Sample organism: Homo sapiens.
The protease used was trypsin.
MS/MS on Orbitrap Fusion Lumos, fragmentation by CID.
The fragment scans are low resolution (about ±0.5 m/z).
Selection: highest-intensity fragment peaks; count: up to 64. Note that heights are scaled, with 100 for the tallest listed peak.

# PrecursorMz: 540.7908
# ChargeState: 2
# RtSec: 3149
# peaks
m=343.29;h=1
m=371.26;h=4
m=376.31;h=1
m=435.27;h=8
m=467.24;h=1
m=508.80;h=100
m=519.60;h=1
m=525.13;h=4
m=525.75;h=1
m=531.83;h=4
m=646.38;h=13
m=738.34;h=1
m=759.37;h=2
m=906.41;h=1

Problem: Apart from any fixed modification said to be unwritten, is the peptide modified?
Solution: Yes, list a TMT 6/10/11-plex tag on the N-terminus and oxidation on M6.

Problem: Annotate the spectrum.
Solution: 343.29 b1, 435.27 y3, 531.83 p-H2O++, 646.38 b4

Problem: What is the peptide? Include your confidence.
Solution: [TMT6plex]-IMGDLM[Oxidation]R
How sure: very strong, 99%